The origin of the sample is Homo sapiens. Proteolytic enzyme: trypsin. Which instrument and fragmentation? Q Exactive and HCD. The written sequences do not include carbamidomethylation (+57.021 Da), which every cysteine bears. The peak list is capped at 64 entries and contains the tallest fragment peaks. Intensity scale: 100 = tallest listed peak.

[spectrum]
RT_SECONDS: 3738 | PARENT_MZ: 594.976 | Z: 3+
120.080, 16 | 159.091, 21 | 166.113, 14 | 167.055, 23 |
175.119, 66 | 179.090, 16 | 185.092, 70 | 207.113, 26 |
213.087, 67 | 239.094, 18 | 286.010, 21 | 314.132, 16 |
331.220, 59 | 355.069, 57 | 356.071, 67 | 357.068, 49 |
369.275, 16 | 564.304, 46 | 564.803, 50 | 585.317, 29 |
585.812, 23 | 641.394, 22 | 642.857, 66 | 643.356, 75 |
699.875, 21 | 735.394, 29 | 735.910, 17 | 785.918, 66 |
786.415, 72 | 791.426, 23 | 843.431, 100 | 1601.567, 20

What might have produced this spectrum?
PDTANPWLILSEDRR
Reliability: 0.99

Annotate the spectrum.
159.091 (imm. W); 166.113 (y2^2); 175.119 (y1); 185.092 (a2); 213.087 (b2); 314.132 (b3); 331.220 (y2); 585.317 (y9-H2O^2); 585.812 (y9-NH3^2); 642.857 (y10^2); 643.356 (y10^2 isotope); 699.875 (y11^2); 735.394 (y12^2); 785.918 (y13^2); 786.415 (y13^2 isotope); 843.431 (y14^2)